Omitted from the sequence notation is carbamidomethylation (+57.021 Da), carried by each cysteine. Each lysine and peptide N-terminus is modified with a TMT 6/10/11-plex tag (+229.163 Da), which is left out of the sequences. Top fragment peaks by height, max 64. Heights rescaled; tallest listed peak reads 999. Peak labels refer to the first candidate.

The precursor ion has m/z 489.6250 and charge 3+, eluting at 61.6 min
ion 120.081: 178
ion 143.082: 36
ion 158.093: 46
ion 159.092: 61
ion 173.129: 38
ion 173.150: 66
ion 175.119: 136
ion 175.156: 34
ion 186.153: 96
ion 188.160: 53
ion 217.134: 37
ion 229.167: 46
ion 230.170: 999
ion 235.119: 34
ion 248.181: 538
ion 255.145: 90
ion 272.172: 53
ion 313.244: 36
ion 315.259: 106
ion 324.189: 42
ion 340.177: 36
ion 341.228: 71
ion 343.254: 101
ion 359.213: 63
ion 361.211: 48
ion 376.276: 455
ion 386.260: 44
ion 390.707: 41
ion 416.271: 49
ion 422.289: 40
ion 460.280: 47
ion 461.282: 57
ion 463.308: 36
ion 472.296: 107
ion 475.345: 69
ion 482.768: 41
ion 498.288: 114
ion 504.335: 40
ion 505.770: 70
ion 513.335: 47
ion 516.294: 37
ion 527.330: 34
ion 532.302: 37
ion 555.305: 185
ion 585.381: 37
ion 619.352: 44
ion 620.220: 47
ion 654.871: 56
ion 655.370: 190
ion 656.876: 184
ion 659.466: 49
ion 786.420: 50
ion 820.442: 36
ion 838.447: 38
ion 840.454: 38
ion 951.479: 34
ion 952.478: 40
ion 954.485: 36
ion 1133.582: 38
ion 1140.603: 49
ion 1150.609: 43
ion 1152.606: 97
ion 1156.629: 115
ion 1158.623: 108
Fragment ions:
whole tag	230.170
a1	315.259
b1	343.254
y1	376.276
b2	472.296
y2	475.345
y7++	498.288
y4	659.466
Sequence: IEANEALVK with a sodium ion in place of a proton (+21.982 Da); the site is not settled
Certainty: fairly confident, 90%
Taxon: Mus musculus

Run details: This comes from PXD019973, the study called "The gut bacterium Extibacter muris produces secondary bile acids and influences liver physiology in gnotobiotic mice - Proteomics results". Sample: Mus musculus. The sample: material: liver. Digestion: trypsin. Spectrometer: Q Exactive HF.